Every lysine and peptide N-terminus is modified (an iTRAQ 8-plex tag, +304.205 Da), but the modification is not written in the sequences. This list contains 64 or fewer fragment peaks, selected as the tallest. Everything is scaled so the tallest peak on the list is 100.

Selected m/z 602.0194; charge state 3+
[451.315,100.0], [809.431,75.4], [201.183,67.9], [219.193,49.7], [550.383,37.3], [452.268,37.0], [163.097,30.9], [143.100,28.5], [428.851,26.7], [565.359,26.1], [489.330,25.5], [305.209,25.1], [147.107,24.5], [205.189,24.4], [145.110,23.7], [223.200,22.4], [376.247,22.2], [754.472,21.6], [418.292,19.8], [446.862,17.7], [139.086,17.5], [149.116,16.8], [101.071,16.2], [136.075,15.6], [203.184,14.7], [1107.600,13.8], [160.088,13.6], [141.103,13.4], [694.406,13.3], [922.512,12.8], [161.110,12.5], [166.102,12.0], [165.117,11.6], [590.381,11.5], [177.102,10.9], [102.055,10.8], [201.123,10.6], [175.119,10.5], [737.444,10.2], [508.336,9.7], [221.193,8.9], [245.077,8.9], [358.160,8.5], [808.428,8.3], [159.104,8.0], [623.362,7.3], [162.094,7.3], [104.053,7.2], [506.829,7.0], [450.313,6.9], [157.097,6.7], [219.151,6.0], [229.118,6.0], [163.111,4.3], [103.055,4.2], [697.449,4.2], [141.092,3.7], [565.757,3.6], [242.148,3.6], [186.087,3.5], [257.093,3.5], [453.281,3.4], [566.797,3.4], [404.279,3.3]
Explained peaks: 451.315 [y1]; 550.383 [y2]; 697.449 [y3]; 754.472 [y4]; 565.359 [b2]; 694.406 [b3]; 809.431 [b4]; 922.512 [b5]; 1107.600 [b7]; 737.444 [y4-NH3]; 358.160 [internal LED]; 101.071 [imm(Q)]; 102.055 [imm(E)]; 305.209 [whole tag]
Proposed sequence: FLEDLQGFVK
Probability correct: 98%
Protein: Complement component 1 Q subcomponent-binding protein, mitochondrial (A0A3Q1GAY2); Protein's organism: Acanthochromis polyacanthus; Observed mass: 1803.036 Da; Residues the ladder does not order: F1-L2

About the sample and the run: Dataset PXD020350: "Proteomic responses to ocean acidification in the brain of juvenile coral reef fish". Sample organism: Acanthochromis polyacanthus. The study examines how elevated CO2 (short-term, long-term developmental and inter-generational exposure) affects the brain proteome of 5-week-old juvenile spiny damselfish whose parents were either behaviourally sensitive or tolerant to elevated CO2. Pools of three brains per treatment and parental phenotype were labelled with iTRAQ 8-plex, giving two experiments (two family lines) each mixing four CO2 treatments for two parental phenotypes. Recorded for this sample: material: whole brain; time: juvenile, 5 weeks old; extract: protein, tryptic peptides, SCX fractionated; mixed channels: control and elevated CO2 (short-term, long-term, inter-generational) for sensitive and tolerant parental phenotypes. The proteins underwent trypsin digestion. Acquired on Q Exactive HF.